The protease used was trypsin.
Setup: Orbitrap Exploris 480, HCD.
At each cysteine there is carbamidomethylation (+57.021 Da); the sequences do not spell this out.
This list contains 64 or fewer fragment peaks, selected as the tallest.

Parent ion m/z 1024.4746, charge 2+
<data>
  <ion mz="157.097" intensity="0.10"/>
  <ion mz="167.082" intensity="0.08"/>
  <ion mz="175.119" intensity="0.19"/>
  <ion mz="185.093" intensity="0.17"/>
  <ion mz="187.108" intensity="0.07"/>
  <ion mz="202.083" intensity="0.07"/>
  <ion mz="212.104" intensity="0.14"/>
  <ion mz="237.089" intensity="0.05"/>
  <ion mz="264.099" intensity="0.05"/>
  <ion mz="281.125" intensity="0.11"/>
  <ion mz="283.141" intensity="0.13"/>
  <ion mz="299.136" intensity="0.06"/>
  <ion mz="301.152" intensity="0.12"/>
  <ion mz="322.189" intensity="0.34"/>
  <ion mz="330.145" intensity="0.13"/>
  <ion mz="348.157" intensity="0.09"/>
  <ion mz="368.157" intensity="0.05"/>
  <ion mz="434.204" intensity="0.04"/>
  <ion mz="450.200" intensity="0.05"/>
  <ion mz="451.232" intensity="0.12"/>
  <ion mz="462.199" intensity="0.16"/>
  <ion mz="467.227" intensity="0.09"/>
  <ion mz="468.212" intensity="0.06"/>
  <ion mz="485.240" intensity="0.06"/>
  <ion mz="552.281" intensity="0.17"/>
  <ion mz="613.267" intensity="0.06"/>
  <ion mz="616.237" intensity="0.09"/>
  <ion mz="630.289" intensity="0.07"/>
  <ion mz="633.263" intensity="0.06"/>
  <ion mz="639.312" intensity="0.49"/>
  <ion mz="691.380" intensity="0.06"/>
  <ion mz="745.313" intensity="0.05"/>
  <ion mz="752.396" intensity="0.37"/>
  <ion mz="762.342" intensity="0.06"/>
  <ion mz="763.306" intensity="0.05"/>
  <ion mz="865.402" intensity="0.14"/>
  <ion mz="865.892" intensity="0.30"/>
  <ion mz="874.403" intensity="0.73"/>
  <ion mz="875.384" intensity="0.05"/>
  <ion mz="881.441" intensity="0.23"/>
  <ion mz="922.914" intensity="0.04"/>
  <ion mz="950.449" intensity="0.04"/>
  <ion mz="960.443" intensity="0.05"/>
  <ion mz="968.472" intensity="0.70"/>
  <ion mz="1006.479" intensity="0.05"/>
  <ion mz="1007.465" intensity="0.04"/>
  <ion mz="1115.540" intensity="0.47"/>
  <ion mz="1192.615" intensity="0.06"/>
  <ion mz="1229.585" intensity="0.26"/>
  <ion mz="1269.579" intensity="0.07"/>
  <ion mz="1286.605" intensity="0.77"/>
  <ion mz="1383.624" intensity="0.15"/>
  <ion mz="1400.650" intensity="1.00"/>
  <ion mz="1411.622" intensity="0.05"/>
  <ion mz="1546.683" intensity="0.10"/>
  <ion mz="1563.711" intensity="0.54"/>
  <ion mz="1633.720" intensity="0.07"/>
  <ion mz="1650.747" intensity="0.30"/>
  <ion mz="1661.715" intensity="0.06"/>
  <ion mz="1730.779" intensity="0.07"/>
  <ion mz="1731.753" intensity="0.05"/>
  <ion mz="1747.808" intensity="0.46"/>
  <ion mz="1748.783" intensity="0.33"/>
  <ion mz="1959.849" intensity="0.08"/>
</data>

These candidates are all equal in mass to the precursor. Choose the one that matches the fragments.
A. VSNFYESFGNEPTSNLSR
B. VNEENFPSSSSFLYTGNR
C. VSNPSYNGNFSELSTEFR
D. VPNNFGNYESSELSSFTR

VSNPSYNGNFSELSTEFR, candidate C. b and y ions matched: 5 for A, 1 for B, 20 for C and 1 for D.

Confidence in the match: confident, 99%
Assignments: 175.119 y1 +R; 322.189 y2 +F; 451.232 y3 +E; 552.281 y4 +T; 639.312 y5 +S; 752.396 y6 +L; 881.441 y7 +E; 968.472 y8 +S; 1115.540 y9 +F; 1229.585 y10 +N; 1286.605 y11 +G; 1400.650 y12 +N; 1563.711 y13 +Y; 1650.747 y14 +S; 1747.808 y15 +P; 874.403 y15++; 187.108 b2 +VS; 301.152 b3 +N; 485.240 b5 +PS; 762.342 b7 +YN; 434.204 y3-NH3; 1269.579 y11-NH3; 1383.624 y12-NH3; 1546.683 y13-NH3; 1633.720 y14-NH3; 1730.779 y15-NH3; 865.402 y15-H2O++; 865.892 y15-NH3++; 922.914 y16-NH3++; 283.141 b3-H2O; 467.227 b5-H2O; 468.212 b5-NH3; 630.289 b6-H2O; 745.313 b7-NH3; 157.097 internal PS-CO; 167.082 internal PS-H2O; 185.093 internal PS; 202.083 internal SN; 212.104 internal NP; 281.125 internal SNP-H2O; 299.136 internal SNP; 330.145 internal PSY-H2O; 348.157 internal PSY; 462.199 internal NPSY; 633.263 internal PSYNGN